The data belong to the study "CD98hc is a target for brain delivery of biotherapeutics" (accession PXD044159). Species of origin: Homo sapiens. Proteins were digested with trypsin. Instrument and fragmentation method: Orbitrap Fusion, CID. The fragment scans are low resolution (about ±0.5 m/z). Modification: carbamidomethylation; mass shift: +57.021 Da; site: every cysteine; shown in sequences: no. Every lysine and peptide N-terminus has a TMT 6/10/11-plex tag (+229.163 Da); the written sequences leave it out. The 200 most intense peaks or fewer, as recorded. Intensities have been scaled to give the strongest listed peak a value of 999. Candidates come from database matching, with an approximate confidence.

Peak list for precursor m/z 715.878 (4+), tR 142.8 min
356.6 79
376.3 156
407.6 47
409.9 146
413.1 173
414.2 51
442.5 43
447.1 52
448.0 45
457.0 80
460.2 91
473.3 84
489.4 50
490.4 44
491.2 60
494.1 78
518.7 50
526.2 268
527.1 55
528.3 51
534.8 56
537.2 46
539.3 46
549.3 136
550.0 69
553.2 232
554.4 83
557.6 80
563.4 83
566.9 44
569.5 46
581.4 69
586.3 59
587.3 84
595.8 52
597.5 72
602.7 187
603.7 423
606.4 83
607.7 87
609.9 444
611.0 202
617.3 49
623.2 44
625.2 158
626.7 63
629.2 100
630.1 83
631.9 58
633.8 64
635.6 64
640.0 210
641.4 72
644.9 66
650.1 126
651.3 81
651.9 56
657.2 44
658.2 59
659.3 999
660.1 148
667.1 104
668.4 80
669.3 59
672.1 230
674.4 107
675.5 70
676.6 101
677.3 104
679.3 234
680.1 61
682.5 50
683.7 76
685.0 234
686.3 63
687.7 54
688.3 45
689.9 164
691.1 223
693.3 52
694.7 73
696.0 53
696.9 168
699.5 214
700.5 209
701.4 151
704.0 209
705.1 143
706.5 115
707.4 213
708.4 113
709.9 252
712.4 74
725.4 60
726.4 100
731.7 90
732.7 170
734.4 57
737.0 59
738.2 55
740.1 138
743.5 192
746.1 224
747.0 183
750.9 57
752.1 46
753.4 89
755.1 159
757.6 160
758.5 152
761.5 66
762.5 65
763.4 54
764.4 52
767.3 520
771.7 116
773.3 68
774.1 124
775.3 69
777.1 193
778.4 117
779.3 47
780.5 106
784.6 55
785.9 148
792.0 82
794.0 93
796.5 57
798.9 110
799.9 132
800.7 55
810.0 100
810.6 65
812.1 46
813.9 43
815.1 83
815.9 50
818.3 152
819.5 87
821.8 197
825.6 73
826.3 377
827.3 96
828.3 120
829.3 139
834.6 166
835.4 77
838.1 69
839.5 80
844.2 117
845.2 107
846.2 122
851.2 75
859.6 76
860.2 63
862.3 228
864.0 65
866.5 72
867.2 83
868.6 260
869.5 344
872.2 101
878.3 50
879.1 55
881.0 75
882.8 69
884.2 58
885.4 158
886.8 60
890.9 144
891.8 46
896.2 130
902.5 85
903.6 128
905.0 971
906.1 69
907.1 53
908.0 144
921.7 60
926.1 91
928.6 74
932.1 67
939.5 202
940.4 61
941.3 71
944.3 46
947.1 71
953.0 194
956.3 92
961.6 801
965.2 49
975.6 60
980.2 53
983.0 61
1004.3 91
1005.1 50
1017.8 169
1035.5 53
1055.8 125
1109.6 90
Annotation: y3+ +HTR (413.1), y4+ +L (526.2), y5+ +V (625.2), y7+ +NS (826.3), y8+ +L (939.5), y14++ (755.1), y16++ +HC (903.6), b3+ +DLQ (586.3), b5+ +EL (828.3), b6+ +Q (956.3), b11++ (777.1), b13++ +GQ (869.5), b14++ +A (905.0), b15++ +L (961.6), y3+ iso1 (414.2), y4+ iso1 (527.1), y7+ iso1 (827.3), y8+ iso1 (940.4)
Assignment: DLQELQVHCAEGQALLNSVLHTR
Confidence in the match: secure
Chemical formula: C119[13C]4H203N36[15N]O39S
Monoisotopic mass: 2859.4864 Da
Intensity explained: 18%
Source protein: Nesprin-1 (SYNE1, Q8NF91)
Protein positions: 3534-3556
Protein's organism: Homo sapiens
Neutral mass: 2859.483 Da